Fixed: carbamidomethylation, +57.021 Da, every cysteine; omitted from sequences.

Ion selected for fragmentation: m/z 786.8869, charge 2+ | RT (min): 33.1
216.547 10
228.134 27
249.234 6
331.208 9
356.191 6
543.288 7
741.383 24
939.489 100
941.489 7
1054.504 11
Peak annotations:
- b3, 228.134
- y3, 331.208
- b4, 356.191
- y5, 543.288
- y7, 741.383
- y9, 939.489
- y10, 1054.504
Ranking:
  AGVQYDPTPTPDVGR	high
Modifications: none
Chemical formula: C68H105N19O24
Calculated monoisotopic mass: 1571.7580 Da
Precursor error: +0.8 ppm
Explained intensity: 89%
Bond coverage: 7 of 14
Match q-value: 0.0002
Order taken from the database: A1-V3, P7-T8, P9-T10, P11-D12, V13-R15

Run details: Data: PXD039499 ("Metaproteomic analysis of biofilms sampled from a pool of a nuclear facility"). Biofilms were scraped from the walls of a nuclear facility storage pool at four locations. Each sample was analysed once by metaproteomics to identify taxa and compare the functions of the two main genera. Enzyme: trypsin. Spectra from Q Exactive HF.